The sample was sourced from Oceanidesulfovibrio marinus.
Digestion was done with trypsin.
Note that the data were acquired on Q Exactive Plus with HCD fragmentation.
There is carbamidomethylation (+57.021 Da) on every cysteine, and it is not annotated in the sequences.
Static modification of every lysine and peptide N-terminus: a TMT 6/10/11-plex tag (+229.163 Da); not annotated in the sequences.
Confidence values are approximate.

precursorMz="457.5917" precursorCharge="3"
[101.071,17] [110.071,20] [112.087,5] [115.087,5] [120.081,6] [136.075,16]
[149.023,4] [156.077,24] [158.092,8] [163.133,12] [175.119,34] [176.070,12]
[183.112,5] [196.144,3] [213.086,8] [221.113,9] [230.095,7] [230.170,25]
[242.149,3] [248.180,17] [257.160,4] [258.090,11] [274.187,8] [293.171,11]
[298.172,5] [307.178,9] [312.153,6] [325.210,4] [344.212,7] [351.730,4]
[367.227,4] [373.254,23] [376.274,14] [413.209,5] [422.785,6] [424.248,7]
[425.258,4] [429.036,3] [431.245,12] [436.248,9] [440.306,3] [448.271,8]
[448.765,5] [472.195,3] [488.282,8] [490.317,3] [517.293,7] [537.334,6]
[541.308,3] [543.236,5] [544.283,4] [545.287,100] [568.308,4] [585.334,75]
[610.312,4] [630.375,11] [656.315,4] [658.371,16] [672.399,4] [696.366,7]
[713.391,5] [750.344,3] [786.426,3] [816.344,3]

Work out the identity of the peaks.
175.12 -> y1 +R, 274.19 -> y2 +V, 373.25 -> y3 +V, 488.28 -> y4 +D, 585.33 -> y5 +P, 293.17 -> y5++, 713.39 -> y6 +Q, 344.21 -> b2 +GG, 431.25 -> b3 +S, 545.29 -> b4 +N, 658.37 -> b5 +I, 786.43 -> b6 +Q, 158.09 -> y1-NH3, 257.16 -> y2-NH3, 568.31 -> y5-NH3, 696.37 -> y6-NH3, 517.29 -> a4, 630.38 -> a5, 213.09 -> internal-PD, 242.15 -> internal-IQ, 312.15 -> internal-PDV, 101.07 -> imm(Q), 112.09 -> imm(R-NH3), 230.17 -> whole tag

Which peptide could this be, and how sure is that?
GGSNIQPDVVR
Confidence: 0.99